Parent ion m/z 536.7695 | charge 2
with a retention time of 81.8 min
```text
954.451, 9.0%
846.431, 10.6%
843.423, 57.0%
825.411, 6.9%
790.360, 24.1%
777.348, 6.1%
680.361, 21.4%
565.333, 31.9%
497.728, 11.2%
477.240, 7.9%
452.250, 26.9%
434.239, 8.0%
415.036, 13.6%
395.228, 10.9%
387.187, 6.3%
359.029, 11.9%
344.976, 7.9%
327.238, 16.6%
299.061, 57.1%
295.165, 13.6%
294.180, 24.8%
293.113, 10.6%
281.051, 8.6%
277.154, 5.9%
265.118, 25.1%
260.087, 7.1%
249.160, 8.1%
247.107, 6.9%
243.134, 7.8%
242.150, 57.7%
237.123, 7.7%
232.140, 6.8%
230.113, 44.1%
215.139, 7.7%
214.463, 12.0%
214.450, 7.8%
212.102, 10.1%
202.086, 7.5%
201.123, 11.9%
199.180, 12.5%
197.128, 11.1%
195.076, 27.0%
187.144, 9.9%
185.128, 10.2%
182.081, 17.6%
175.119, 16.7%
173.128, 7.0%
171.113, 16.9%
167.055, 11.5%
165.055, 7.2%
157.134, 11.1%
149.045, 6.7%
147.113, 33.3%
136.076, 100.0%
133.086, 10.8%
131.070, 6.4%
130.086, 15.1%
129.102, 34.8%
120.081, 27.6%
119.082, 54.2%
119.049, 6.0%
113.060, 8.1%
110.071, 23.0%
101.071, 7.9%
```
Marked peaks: 147.113 = y1 +K, 294.180 = y2 +F, 395.228 = y3 +T, 452.250 = y4 +G, 565.333 = y5 +I, 680.361 = y6 +D, 843.423 = y7 +Y, 230.113 = b2 +TQ, 129.102 = y1-18, 130.086 = y1-17, 277.154 = y2-17, 434.239 = y4-18, 825.411 = y7-18, 954.451 = y8-17, 477.240 = y8-18^2, 212.102 = b2-18, 387.187 = int(DIGT), 101.071 = imm(Q), 120.081 = imm(F), 136.076 = imm(Y)
Top hit: TQYDIGTFK
Match confidence: 0.99
Modified residues: none | Molecular formula: C49H73N11O16 | Calculated mass: 1071.5237 Da | Error: +0.7 ppm | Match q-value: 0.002

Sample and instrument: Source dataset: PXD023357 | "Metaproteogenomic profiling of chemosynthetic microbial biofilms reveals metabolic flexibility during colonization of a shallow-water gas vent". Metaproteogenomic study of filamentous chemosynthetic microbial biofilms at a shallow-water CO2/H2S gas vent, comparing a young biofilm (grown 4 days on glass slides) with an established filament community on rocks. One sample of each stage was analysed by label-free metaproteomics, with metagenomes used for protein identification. Conditions of this sample: organism: microbial mat metagenome (Epsilon- and Gammaproteobacteria); material: filamentous microbial biofilm; setting: shallow-water marine gas vent, about 3 m depth; extract: total protein, Laemmli buffer and urea, in-gel trypsin digest; method: label-free nanoLC-MS/MS, C18, Q Exactive HF, data-dependent acquisition. Protein digestion was performed with trypsin.